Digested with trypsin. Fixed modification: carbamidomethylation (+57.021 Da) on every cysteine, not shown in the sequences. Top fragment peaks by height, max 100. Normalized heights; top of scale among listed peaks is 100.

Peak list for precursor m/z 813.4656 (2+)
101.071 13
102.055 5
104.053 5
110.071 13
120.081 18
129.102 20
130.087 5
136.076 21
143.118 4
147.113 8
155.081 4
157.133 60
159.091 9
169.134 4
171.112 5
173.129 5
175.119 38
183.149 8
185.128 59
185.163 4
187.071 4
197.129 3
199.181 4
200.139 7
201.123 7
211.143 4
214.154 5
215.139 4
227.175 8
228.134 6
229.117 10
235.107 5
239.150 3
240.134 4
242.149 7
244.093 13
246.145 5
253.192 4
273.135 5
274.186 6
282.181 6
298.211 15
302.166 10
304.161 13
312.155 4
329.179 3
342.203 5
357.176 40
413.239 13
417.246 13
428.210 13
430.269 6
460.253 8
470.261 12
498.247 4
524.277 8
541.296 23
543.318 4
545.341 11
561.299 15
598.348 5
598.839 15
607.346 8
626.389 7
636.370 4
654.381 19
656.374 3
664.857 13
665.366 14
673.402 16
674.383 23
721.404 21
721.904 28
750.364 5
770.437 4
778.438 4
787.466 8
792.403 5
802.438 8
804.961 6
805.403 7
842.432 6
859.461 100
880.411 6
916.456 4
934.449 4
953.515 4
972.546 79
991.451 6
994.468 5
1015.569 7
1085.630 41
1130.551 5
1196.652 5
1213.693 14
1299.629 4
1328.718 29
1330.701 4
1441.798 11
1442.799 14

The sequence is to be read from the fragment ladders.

Charge 2+ and m/z 813.4656 put the neutral mass of the precursor at 1624.917 Da.

y ions: C-terminus first, starting mass water plus a proton (19.018):
y1 175.119: +156.101 = R
y2 304.161: +129.042 = E
y3 417.246: +113.085 = L/I
y4 545.341: +128.095 = K
y5 673.402: +128.061 = Q
y6 802.438: +129.036 = E
y7 859.461: +57.023 = G
y8 972.546: +113.085 = L/I
y9 1085.630: +113.084 = L/I
y10 1213.693: +128.063 = Q
y11 1328.718: +115.025 = D
y12 1441.798: +113.080 = L/I
Delta (MH+ - last y): 184.13 = perhaps A + L/I (order unknown)

b ladder from the N-terminus, baseline proton = 1.007:
b2 185.128: +184.121 = perhaps A + L/I (order unknown)
b3 298.211: +113.083 = L/I
b4 413.239: +115.028 = D
b5 541.296: +128.057 = Q
b6 654.381: +113.085 = L/I

The steps fix {184.121}LDQLLGEQKLER, where a mass stands for residues that they leave open. L stands for leucine or isoleucine, which have the same mass.

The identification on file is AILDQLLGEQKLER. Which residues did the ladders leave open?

The gap of 184.121 is AI, calculated 184.121.
Peptide mass: 1624.915 Da (calculated).

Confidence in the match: 99%
Peak assignments: Q immonium = 101.071, E immonium = 102.055, internal LG-CO = 143.118, a2 = 157.133, internal LG = 171.112, y1 = 175.119, b2 = 185.128, internal GE = 187.071, internal IL-CO = 199.181, internal LD-CO = 201.123, internal QL-CO = 214.154, internal IL = 227.175, internal LD = 229.117, internal QL = 242.149, internal DQ = 244.093, b3 = 298.211, y2 = 304.161, internal ILD = 342.203, internal LDQ = 357.176, b4 = 413.239, y3 = 417.246, internal LGEQ = 428.210, internal ILDQ = 470.261, b5-NH3 = 524.277, b5 = 541.296, y9²⁺ = 543.318, y4 = 545.341, y10-H2O²⁺ = 598.348, y10-NH3²⁺ = 598.839, y10²⁺ = 607.346, a6 = 626.389, b6-H2O = 636.370, b6 = 654.381, y5-NH3 = 656.374, y11²⁺ = 664.857, y5 = 673.402, y12²⁺ = 721.404, y12²⁺ 13C = 721.904, y6 = 802.438, y7-NH3 = 842.432, y7 = 859.461, y8 = 972.546, y9 = 1085.630, y10-NH3 = 1196.652, y10 = 1213.693, y11 = 1328.718, y12 = 1441.798, y12 13C = 1442.799